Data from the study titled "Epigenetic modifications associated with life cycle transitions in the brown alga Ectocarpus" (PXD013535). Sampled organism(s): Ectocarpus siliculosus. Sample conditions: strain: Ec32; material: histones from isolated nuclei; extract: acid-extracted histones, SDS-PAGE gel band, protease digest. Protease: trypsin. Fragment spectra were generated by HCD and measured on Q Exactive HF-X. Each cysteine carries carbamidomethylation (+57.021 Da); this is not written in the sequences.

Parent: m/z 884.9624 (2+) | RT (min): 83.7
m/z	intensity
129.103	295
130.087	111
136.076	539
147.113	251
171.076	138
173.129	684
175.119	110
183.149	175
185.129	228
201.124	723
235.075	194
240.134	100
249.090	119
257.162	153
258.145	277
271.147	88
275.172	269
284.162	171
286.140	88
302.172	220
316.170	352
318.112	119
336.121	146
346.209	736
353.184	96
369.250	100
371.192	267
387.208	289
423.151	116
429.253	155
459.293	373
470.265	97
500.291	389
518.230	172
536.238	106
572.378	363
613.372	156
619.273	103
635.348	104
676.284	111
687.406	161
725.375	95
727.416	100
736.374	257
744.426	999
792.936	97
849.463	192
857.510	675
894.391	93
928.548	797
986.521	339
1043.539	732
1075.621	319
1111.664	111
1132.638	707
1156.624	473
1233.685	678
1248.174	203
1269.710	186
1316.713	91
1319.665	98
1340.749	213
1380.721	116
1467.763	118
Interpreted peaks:
147.113 y1 +K
275.172 y2 +Q
346.209 y3 +A
459.293 y4 +L
572.378 y5 +L
687.406 y6 +D
744.426 y7 +G
857.510 y8 +L
928.548 y9 +A
1075.621 y10 +F
1132.638 y11 +G
1233.685 y12 +T
1380.721 y13 +M(ox)
1467.763 y14 +S
201.124 b2 +SL
302.172 b3 +T
536.238 b5 +SM(ox)
129.103 y1-H2O
130.087 y1-NH3
257.162 y2-H2O
258.145 y2-NH3
725.375 y14-H2O 2+
284.162 b3-H2O
371.192 b4-H2O
518.230 b5-H2O
619.273 b6-H2O
173.129 a2
235.075 int. SM(ox)
249.090 int. M(ox)T
286.140 int. LGD
318.112 int. TSM(ox)-H2O
336.121 int. TSM(ox)
Match: SLTSM(ox)TGFALGDLLAQK
ID confidence: near certain
Protein match: Uncharacterized protein (Esi_0073_0139, D7G6E5)
Taxon: Ectocarpus siliculosus
Order taken from the database: S1-L2
Likely co-fragmented peptide: IAMLAILGHITAQNFR/2 at m/z 885.00, with y1 175.119, b2 185.129, b3 316.170, b4 429.253, b5 500.291, b6 613.372, y6 736.374, y7 849.463, y8 986.521, y9 1043.539, y10 1156.624, y11 1269.710, y12 1340.749